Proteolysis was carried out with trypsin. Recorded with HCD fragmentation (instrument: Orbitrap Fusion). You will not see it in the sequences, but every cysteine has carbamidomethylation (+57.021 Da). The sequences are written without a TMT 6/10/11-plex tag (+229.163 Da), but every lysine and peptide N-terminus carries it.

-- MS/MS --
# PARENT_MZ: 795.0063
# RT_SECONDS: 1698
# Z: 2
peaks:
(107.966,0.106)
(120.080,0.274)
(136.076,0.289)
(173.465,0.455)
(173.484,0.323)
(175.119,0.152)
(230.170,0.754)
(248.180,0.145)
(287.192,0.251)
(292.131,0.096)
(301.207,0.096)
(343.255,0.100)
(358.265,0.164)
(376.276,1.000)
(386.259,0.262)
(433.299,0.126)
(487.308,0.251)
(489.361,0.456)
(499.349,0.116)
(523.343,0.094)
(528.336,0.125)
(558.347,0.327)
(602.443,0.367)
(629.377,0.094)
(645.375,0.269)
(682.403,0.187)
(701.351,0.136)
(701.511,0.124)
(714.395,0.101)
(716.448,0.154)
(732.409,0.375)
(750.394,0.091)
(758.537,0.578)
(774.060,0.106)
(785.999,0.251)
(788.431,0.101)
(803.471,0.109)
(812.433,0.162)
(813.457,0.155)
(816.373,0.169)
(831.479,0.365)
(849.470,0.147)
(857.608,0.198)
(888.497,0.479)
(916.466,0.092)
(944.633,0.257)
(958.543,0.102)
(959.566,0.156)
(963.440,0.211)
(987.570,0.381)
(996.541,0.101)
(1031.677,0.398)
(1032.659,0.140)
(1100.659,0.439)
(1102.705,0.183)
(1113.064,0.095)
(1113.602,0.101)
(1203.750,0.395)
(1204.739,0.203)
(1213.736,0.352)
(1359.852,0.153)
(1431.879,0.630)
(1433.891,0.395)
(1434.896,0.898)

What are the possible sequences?
GVTASSVGVLLK
Probability: 99%

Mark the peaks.
376.28 (y1), 230.17 (intact tag), 758.54 (y5), 888.50 (b8), 489.36 (y2), 1100.66 (b10), 1031.68 (y8), 1203.75 (y10), 987.57 (b9), 732.41 (b6), 602.44 (y3), 831.48 (b7), 1213.74 (b11), 558.35 (b4), 645.38 (b5), 386.26 (b2), 944.63 (y7), 287.19 (b1), 487.31 (b3), 786.00 (parent-H2O²⁺), 857.61 (y6), 1102.71 (y9), 358.27 (a2), 813.46 (b7-H2O), 701.51 (y4), 714.40 (b6-H2O)

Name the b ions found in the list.
b1, b2, b3, b4, b5, b6, b7, b8, b9, b10 and b11.

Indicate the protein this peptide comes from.
CTP synthase (CHLRE_09g406050v5, A0A2K3DF88), residues 20 to 31.

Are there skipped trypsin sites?
Missed cleavages: none.